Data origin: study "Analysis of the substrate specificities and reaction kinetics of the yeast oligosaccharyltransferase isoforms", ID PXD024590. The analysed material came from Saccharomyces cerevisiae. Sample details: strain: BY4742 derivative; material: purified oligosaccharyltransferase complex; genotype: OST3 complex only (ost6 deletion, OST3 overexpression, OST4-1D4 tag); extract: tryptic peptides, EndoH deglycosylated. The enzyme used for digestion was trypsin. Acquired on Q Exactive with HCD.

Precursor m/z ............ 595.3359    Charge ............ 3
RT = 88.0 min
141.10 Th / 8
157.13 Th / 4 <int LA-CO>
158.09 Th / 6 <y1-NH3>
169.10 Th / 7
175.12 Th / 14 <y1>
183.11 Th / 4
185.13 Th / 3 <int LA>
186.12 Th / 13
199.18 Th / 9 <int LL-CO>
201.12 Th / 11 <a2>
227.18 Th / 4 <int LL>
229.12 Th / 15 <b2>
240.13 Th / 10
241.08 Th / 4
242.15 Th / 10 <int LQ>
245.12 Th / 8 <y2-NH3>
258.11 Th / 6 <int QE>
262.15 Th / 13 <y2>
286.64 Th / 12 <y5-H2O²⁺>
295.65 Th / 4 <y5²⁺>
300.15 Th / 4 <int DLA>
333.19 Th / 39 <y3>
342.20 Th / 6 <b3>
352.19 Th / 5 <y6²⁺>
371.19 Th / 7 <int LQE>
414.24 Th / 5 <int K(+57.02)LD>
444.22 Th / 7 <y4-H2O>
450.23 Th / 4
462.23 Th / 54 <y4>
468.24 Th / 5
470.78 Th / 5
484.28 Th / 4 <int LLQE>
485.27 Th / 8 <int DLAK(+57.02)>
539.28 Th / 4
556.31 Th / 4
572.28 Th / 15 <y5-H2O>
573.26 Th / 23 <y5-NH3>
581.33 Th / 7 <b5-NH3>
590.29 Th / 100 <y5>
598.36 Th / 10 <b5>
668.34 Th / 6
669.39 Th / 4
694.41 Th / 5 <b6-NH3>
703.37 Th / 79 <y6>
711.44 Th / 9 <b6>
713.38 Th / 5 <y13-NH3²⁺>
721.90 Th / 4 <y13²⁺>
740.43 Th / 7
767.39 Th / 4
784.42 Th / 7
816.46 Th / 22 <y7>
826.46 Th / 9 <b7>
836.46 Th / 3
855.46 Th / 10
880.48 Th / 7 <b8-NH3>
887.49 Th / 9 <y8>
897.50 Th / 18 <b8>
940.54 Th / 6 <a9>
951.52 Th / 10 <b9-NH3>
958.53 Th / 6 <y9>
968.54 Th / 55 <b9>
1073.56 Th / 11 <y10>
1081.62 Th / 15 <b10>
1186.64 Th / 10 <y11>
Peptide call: IDLAK(+57.02)LDAALLQEASR
Conf.: 0.75
Lower-ranked matches: something unlisted 0.25
Neutral mass: 1782.986 Da